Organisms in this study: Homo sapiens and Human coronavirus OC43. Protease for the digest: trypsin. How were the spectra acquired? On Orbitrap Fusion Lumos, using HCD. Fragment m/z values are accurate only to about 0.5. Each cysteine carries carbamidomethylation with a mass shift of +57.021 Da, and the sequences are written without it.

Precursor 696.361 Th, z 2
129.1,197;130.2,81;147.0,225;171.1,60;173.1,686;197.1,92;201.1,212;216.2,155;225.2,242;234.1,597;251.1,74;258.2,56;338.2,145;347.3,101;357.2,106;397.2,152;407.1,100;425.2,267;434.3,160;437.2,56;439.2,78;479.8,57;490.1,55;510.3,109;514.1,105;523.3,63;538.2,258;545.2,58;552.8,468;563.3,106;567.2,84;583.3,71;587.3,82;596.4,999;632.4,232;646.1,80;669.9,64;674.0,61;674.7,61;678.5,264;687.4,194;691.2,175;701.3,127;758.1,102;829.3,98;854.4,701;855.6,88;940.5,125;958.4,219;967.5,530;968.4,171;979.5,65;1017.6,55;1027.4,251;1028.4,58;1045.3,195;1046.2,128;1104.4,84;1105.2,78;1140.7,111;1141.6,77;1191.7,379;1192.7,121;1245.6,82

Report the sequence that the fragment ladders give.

Converting the precursor at m/z 696.361 (2+) to neutral mass gives 1390.707 Da.

y ladder, starting at 19.018 for water plus a proton, read from the C-terminus:
y1 147.0: +128.0 = K/Q
y2 234.1: +87.1 = S
y3 347.3: +113.2 = L/I
y4 434.3: +87.0 = S
y5 563.3: +129.0 = E
y7 854.4: +291.1 = perhaps C(+57.02) + M, or K/Q + Y (order unknown)
y8 967.5: +113.1 = L/I
y9 1104.4: +136.9 = H
y10 1191.7: +87.3 = S
Gap between the last y ion and the whole peptide (MH+): 200.0 = perhaps A + E, or L/I + S, or T + V (order unknown)

Take a proton (1.007) as the start and read the b series from the N-terminus:
b2 201.1: +200.1 = perhaps A + E, or L/I + S, or T + V (order unknown)
b4 425.2: +224.1 = perhaps H + S (order unknown)
b5 538.2: +113.0 = L/I
b6 701.3: +163.1 = Y
b7 829.3: +128.0 = K/Q
b8 958.4: +129.1 = E
b9 1045.3: +86.9 = S
b11 1245.6: +200.3 = perhaps A + E, or L/I + S, or T + V (order unknown)
Taking water and the last b ion from MH+ leaves 128.1 = K/Q

Partial sequence: <200.1>SHLY(K/Q)ESLS(K/Q). L is written for L/I.

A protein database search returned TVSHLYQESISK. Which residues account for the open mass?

200.1 = TV (calculated 200.116)
Peptide mass: 1390.709 Da (calculated).

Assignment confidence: 0.99
Peak labels: 129.1 (y1-H2O), 147.0 (y1), 173.1 (a2), 201.1 (b2), 216.2 (y2-H2O), 234.1 (y2), 347.3 (y3), 397.2 (a4), 407.1 (b4-H2O), 425.2 (b4), 434.3 (y4), 479.8 (b8++), 510.3 (a5), 523.3 (b9++), 538.2 (b5), 545.2 (y5-H2O), 552.8 (y9++), 563.3 (y5), 596.4 (y10++), 646.1 (y11++), 687.4 (precursor-H2O++), 701.3 (b6), 829.3 (b7), 854.4 (y7), 855.6 (y7 isotope), 940.5 (b8-H2O), 958.4 (b8), 967.5 (y8), 968.4 (y8 isotope), 1027.4 (b9-H2O), 1045.3 (b9), 1046.2 (b9 isotope), 1104.4 (y9), 1191.7 (y10), 1192.7 (y10 isotope), 1245.6 (b11)